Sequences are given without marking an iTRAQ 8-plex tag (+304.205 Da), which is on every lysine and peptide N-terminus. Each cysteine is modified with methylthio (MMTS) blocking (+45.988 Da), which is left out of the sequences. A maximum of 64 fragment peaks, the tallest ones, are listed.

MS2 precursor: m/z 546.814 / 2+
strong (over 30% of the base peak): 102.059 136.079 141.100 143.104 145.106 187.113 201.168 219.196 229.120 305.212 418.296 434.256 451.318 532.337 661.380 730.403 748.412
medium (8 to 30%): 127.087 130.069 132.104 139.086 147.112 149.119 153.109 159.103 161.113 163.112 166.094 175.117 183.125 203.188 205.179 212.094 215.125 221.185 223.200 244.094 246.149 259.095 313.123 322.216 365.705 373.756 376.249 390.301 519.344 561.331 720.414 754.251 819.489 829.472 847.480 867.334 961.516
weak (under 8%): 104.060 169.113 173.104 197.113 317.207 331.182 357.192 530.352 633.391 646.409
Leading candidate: LNESVNI, high, 98%
Elemental formula: C40[13C]7H81N12[15N]O16; Calculated mass: 1091.6129 Da; Explained intensity: 35%; Observed mass: 1091.613 Da; Stretches of unproven order: none
Identified fragments: y1 at 132.104; y2-NH3 at 229.120; whole tag at 305.212; a1 at 390.301; b1 at 418.296; b2 at 532.337; a3 at 633.391; b3 at 661.380; a4 at 720.414; b4-H2O at 730.403; b4 at 748.412; a5 at 819.489; b5-H2O at 829.472; b5 at 847.480; b6 at 961.516

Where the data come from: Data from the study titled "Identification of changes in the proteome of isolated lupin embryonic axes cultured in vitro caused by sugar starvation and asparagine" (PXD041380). The study's record names Lupinus albus and Lupinus mutabilis. Conditions of this sample: material: embryonic axes; time: 96 h in vitro culture; medium: Heller medium. The protease here was trypsin. Recorded on Q Exactive.